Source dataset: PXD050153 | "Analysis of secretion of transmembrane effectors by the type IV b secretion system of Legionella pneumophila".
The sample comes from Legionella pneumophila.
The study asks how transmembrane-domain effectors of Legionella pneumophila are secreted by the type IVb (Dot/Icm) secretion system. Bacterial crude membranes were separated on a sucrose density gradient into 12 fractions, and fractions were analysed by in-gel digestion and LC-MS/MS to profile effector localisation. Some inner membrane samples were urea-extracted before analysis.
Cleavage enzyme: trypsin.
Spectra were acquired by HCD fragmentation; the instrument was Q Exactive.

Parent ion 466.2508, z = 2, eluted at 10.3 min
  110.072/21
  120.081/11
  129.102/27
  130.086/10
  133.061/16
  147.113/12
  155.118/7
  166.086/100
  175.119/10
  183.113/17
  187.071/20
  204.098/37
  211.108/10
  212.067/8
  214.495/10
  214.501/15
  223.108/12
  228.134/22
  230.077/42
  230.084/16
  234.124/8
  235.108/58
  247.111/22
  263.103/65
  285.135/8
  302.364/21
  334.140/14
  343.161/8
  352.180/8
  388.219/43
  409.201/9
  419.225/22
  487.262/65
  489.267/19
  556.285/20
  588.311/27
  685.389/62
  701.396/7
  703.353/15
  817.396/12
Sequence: VM(ox)PVTPSGK (very high)
Modifications: oxidation on M2
Share of listed intensity explained: 23%
Bonds covered: 4 of 8
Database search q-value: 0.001
Taxon: Legionella pneumophila
Neutral mass: 930.487 Da
Order taken from the database: V1-M2, P3-V4, P6-G8
What each peak is: [(147.113, "y1"), (388.219, "y4"), (489.267, "y5"), (685.389, "y7"), (247.111, "b2"), (129.102, "y1-H2O"), (130.086, "y1-NH3"), (183.113, "b2-CH4SO")]